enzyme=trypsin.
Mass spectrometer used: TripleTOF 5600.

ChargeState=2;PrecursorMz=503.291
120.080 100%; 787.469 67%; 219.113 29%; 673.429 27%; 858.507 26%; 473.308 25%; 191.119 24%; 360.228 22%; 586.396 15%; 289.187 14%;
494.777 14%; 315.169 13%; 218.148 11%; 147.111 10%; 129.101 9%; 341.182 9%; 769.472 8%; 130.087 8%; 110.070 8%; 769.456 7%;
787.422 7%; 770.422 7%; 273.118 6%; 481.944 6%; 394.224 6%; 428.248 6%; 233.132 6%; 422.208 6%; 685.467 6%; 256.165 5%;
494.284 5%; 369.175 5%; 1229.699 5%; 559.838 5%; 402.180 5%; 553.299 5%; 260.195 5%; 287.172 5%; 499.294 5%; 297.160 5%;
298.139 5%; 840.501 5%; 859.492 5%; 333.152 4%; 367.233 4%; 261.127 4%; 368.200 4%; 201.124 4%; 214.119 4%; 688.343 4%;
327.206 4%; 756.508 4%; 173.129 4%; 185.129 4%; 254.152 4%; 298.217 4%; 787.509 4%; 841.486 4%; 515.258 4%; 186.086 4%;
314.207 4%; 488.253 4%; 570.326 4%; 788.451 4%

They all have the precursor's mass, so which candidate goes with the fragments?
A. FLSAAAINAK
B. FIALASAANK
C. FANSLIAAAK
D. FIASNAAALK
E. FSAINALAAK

Answer: C
The b and y ion matches total 3 for A, 2 for B, 11 for C, 4 for D and 5 for E.

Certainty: very strong, 99%
Labelled peaks: 120.08 [immonium F], 129.10 [y1-H2O], 130.09 [y1-NH3], 147.11 [y1], 185.13 [IA internal], 186.09 [AN internal], 191.12 [a2], 201.12 [y2-NH3], 214.12 [AAA internal], 218.15 [y2], 219.11 [b2], 256.17 [IAA internal], 273.12 [ANS internal], 289.19 [y3], 314.21 [SLI internal], 315.17 [NSL internal], 333.15 [b3], 360.23 [y4], 402.18 [b4-H2O], 428.25 [NSLI internal], 473.31 [y5], 494.28 [precursor-H2O²⁺], 494.78 [precursor-NH3²⁺], 515.26 [b5-H2O], 586.40 [y6], 673.43 [y7], 769.46 [y8-H2O], 770.42 [b8-H2O], 787.47 [y8], 840.50 [y9-H2O], 841.49 [y9-NH3], 858.51 [y9]